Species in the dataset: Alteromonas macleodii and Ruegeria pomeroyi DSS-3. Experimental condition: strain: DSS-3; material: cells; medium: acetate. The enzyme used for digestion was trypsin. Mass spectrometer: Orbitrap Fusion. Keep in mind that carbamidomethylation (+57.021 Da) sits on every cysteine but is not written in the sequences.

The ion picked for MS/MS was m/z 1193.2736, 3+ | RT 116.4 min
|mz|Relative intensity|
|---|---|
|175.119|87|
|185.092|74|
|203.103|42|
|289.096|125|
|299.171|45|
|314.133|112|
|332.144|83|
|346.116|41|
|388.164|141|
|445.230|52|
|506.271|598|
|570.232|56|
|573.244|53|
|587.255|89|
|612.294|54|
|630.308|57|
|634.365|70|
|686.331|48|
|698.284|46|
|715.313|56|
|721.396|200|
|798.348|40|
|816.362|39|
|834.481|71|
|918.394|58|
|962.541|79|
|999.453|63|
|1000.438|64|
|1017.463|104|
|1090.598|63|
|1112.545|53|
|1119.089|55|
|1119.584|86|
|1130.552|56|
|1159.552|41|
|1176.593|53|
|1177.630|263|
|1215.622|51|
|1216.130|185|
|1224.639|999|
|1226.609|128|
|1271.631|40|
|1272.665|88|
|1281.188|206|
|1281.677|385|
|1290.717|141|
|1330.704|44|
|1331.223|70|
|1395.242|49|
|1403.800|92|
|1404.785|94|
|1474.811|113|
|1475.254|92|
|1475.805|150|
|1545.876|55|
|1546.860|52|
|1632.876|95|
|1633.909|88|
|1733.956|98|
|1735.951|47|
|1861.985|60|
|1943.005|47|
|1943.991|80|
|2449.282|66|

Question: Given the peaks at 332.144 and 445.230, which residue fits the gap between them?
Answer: Measured gap 113.086 versus residue mass 113.084: a match to leucine or isoleucine (L/I).

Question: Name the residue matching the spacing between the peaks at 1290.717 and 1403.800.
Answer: Observed 113.083, residue mass 113.084, matched to leucine or isoleucine (L/I).

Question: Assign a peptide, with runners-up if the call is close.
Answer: TTELGQCQVIPNGGNFQTSAALLSQQISKPSFR [very strong, 99%]

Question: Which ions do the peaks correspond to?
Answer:
175.119 → y1
185.092 → b2-18
203.103 → b2
289.096 → int(QC)
299.171 → int(LGQ)
314.133 → b3-18
332.144 → b3
346.116 → int(GQC)
388.164 → int(CQV)
445.230 → b4
506.271 → y4
587.255 → int(PNGGNF)
612.294 → b6-18
630.308 → b6
634.365 → y5
721.396 → y6
834.481 → y7
918.394 → b8
962.541 → y8
999.453 → b9-18
1000.438 → b9-17
1017.463 → b9
1090.598 → y9
1112.545 → b10-18
1119.089 → y21^2+
1119.584 → y21^2+ isotope
1130.552 → b10
1177.630 → y10
1215.622 → y23-18^2+
1216.130 → y23-17^2+
1224.639 → y23^2+
1272.665 → y24-17^2+
1281.188 → y24^2+
1290.717 → y11
1330.704 → y25^2+
1403.800 → y12
1545.876 → y14
1733.956 → y16
1861.985 → y17

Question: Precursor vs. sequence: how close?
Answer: With a calculated m/z of 1193.2738, the error comes to -0.1 ppm.